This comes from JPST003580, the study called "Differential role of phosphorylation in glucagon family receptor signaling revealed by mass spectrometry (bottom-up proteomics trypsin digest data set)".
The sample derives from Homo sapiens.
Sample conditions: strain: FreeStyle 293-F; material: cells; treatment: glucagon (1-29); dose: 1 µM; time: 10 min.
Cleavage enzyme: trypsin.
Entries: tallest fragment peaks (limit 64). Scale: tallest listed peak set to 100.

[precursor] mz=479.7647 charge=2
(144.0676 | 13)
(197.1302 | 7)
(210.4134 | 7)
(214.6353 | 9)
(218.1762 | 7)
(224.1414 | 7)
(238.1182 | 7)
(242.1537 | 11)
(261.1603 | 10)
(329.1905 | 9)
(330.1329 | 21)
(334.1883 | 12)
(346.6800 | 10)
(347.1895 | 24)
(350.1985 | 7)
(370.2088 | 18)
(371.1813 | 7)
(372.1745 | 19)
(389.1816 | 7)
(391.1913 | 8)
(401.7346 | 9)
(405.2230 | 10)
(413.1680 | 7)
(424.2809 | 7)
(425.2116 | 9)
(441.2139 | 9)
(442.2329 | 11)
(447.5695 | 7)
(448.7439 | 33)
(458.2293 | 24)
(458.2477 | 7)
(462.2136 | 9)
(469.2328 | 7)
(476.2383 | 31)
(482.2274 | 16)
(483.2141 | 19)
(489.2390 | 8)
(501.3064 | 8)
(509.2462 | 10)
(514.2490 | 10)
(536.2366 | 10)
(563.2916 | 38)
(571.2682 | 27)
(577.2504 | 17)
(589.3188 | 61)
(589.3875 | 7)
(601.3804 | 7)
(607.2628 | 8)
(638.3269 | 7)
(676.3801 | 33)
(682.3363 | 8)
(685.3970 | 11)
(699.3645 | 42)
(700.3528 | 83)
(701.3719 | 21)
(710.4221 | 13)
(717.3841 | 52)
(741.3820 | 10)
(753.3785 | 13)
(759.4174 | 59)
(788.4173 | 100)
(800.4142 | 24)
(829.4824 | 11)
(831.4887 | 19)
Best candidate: [Carbamidomethyl]-LAQLEEAK
Assignment confidence: 0.85
Calculated mass: 957.5131 Da
Explained intensity: 43%
Bonds covered: 6 of 7
From protein: ATP synthase peripheral stalk subunit b, mitochondrial (ATP5PB, P24539)
Taxon: Homo sapiens
Neutral mass: 957.515 Da
Fragment ions:
  788.4173 y7
  700.3528 y6-NH3
  589.3188 y5
  717.3841 y6
  699.3645 y6-H2O
  476.2383 y4
  458.2293 y4-H2O
  347.1895 y3
  330.1329 internal EEA
  370.2088 b3
  242.1537 b2
  442.2329 internal AQLE
  741.3820 b6
  224.1414 b2-H2O